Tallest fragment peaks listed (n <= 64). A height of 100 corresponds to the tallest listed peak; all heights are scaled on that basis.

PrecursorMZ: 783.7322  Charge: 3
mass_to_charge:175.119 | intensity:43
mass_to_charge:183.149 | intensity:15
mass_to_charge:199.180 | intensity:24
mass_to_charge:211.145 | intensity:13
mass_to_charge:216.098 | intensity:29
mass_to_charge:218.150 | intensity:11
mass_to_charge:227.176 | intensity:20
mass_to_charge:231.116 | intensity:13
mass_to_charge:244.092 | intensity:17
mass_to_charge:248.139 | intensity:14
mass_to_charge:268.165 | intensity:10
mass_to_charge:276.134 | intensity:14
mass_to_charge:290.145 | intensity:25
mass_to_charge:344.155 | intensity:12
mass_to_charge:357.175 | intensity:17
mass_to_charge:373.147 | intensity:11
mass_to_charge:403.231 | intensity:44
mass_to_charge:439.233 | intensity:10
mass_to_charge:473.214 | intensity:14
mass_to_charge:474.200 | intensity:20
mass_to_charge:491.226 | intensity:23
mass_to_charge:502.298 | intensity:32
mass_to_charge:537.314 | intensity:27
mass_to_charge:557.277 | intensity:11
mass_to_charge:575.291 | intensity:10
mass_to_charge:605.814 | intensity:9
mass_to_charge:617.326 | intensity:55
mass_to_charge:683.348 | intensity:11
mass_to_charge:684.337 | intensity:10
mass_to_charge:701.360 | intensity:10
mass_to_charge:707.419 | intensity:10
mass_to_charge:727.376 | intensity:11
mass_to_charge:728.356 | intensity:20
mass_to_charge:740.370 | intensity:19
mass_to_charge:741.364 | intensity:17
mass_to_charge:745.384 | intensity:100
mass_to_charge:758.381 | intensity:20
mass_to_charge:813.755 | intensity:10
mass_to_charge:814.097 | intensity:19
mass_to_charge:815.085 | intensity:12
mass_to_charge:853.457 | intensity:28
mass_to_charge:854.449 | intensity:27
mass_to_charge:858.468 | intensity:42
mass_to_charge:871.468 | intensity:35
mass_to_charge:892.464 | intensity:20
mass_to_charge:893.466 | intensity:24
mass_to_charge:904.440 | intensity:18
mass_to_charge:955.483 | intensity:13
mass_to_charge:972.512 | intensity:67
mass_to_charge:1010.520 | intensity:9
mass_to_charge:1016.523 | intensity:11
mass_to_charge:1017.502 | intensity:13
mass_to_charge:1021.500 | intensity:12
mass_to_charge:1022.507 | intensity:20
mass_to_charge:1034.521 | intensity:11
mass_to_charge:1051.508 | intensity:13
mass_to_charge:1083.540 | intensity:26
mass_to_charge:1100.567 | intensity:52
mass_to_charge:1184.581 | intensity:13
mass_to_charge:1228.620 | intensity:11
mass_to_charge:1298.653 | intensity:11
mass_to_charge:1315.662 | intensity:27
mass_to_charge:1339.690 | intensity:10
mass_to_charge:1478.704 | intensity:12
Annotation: y1 +R at 175.119 | y2 +D at 290.145 | y3 +L at 403.231 | y4 +V at 502.298 | y5 +D at 617.326 | y6 +Q at 745.384 | y7 +I at 858.468 | y8 +N at 972.512 | y9 +Q at 1100.567 | y10 +Q at 1228.620 | y11 +S at 1315.662 | b2 +QF at 276.134 | b4 +NT at 491.226 | b6 +PI at 701.360 | b7 +G at 758.381 | b8 +L at 871.468 | b9 +Y at 1034.521 | y6-H2O at 727.376 | y6-NH3 at 728.356 | y8-NH3 at 955.483 | y9-NH3 at 1083.540 | y10-H2O^2 at 605.814 | b3-NH3 at 373.147 | b4-H2O at 473.214 | b4-NH3 at 474.200 | b6-H2O at 683.348 | b6-NH3 at 684.337 | b7-H2O at 740.370 | b7-NH3 at 741.364 | b8-H2O at 853.457 | b8-NH3 at 854.449 | b9-H2O at 1016.523 | b9-NH3 at 1017.502 | a2 at 248.139 | int PI-CO at 183.149 | int PI at 211.145 | int NT at 216.098 | int QD at 244.092 | int PIG at 268.165 | int SQQ at 344.155 | int IQD at 357.175
Ranking:
- QFNTPIGLYSQQNIQDVLDR (99%)
Bonds covered: 16 of 19
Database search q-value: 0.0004
Species: Psylliodes chrysocephalus

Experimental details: Source species: Psylliodes chrysocephalus. The sample: material: whole body, adult females (pool of 4). Digestion was done with trypsin. Recorded with HCD fragmentation (instrument: Q Exactive).